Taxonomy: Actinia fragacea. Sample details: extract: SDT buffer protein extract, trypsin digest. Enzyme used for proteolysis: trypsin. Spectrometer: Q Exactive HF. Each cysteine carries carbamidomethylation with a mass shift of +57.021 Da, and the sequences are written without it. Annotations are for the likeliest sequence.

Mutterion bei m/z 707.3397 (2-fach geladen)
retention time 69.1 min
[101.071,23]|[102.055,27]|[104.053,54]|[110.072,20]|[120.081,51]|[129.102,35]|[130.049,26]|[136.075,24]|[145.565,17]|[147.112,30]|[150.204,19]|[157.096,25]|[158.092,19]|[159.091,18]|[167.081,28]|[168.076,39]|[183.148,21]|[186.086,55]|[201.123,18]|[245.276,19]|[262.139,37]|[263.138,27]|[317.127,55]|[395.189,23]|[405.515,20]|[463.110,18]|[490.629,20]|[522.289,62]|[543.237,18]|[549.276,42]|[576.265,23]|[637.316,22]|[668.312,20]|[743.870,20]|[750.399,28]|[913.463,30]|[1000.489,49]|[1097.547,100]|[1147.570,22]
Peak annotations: 147.112 [y1 +K]; 262.139 [y2 +D]; 522.289 [y4 +FL]; 637.316 [y5 +D]; 750.399 [y6 +L]; 913.463 [y7 +Y]; 1000.489 [y8 +S]; 1097.547 [y9 +P]; 549.276 [y9++]; 186.086 [b2 +QG]; 317.127 [b3 +M]; 129.102 [y1-H2O]; 168.076 [b2-H2O]; 101.071 [a1]; 158.092 [a2]; 576.265 [PSYLD internal]; 104.053 [M immonium]; 120.081 [F immonium]; 136.075 [Y immonium]
Best candidate: QGMPSYLDFLDK [secure]
Modifications: none; Calculated mass: 1412.6646 Da; Precursor mass error: +0.2 ppm; Source protein: Protein CutA homolog (LOC116297729, A0A6P8I2X6); Location: 120-131; Measured neutral mass: 1412.665 Da